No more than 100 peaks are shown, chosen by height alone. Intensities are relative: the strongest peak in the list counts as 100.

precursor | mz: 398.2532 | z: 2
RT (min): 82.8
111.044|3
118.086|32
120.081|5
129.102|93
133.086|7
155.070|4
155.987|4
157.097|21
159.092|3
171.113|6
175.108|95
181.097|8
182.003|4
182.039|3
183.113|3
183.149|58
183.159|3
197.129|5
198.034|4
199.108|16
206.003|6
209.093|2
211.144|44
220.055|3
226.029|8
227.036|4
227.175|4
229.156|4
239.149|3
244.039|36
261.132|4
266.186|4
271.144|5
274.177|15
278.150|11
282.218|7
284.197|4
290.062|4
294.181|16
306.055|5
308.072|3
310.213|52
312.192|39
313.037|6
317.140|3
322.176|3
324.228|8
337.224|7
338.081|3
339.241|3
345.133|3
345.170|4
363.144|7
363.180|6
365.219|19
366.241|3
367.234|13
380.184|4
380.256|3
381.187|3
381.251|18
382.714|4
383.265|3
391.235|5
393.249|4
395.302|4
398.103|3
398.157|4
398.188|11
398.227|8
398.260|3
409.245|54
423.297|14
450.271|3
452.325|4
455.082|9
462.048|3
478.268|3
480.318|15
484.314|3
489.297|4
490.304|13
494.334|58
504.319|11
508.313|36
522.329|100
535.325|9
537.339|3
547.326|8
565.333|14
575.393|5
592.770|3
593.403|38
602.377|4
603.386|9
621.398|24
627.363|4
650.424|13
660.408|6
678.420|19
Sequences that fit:
1. IPTPIVGV [0.95]
Share of listed intensity explained: 63% | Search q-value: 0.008 | From protein: Poly(A) polymerase alpha (PAPOLA, P51003) | Protein's organism: Homo sapiens | Order not shown by the fragments: I1-P2
Fragment annotation: 118.09 y1; 175.11 y2; 274.18 y3; 484.31 y5; 211.14 b2; 312.19 b3; 409.25 b4; 522.33 b5; 621.40 b6; 678.42 b7; 157.10 y2-H2O; 294.18 b3-H2O; 391.24 b4-H2O; 504.32 b5-H2O; 603.39 b6-H2O; 660.41 b7-H2O; 183.15 a2; 284.20 a3; 381.25 a4; 494.33 a5; 593.40 a6; 650.42 a7; 171.11 int(PT-CO); 181.10 int(PT-H2O); 199.11 int(PT); 310.21 int(PIV); 367.23 int(PIVG); 508.31 int(PTPIV); 565.33 int(PTPIVG)

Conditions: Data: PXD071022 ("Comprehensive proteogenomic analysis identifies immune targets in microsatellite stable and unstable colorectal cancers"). The sample derives from Homo sapiens. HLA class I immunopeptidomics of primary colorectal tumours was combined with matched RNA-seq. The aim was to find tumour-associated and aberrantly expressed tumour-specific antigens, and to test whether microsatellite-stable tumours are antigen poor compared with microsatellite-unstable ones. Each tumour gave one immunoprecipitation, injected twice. Frozen tumour tissue was homogenised and lysed in CHAPS. MHC I complexes were immunoprecipitated with W6/32, eluted with acid and peptides desalted on C18 stage tips. Runs used a nanoLC Aurora 25 cm C18 column with a 106 min gradient on an Orbitrap Ascend in DDA mode. Sample conditions: material: primary tumor tissue (colon); clinical group: colorectal adenocarcinoma; extract: HLA class I peptides (W6/32 immunoprecipitation). Take into account that no protease digestion was applied to these peptides. Acquisition was done on Orbitrap Ascend.